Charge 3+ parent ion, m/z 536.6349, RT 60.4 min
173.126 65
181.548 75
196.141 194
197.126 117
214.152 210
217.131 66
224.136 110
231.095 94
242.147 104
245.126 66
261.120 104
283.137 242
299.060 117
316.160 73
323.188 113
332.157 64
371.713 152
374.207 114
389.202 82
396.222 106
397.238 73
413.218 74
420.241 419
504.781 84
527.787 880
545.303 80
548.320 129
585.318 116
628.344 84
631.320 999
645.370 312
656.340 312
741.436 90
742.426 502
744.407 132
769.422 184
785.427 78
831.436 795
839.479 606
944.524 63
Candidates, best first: {"PYLPGQLPPPPLYR": "99%"}
PTMs: none | Bonds covered: 7 of 13 | Observed mass: 1606.883 Da | Residues the ladder does not order: P1-Y2, P4-Q6, P11-R14
Peak annotations:
  839.48 y7
  742.43 y6
  420.24 y7^2+
  645.37 y5
  656.34 b6
  283.14 int. PGQ
  769.42 b7
  371.71 y6^2+
  548.32 y4
  374.21 b3
  323.19 y5^2+
  396.22 int. LPGQ
  261.12 b2
  628.34 y5-17

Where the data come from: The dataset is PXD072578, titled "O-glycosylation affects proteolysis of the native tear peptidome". The sample derives from Homo sapiens. No protease digestion was performed before the peptides were measured. Precursors were fragmented using HCD; instrument: Orbitrap Eclipse.